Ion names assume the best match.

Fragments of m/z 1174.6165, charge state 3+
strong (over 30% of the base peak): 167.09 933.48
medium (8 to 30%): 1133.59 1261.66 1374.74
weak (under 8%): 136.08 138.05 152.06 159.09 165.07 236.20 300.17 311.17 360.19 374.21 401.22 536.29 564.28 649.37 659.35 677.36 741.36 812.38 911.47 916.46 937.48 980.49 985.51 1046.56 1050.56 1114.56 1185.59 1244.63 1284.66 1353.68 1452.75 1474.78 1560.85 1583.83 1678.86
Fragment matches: {"933.48": "y8", "1261.66": "y11", "1133.59": "y10", "1374.74": "y12", "564.28": "b4", "677.36": "b5", "1560.85": "y14", "1046.56": "y9", "360.19": "b3-H2O", "536.29": "a4", "659.35": "b5-H2O", "300.17": "internal-LW", "159.09": "imm(W)", "401.22": "internal-TLW", "649.37": "a5", "1050.56": "b8", "136.08": "imm(Y)", "1244.63": "y11-NH3", "374.21": "internal-PLY"}
Putative IDs: {"YTLWIPLYPLGC[+57.0215]LAEAVSVIQSIPIFNETGR as its M+1 isotope": "favoured, 75%"}

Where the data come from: Species sampled: Homo sapiens. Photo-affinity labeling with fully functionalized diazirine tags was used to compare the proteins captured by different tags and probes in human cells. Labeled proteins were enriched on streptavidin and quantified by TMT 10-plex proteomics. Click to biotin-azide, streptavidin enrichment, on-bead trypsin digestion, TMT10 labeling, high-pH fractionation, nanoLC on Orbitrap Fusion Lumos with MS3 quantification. Enzymatic digestion was performed using trypsin. Instrument: Orbitrap Fusion Lumos, HCD.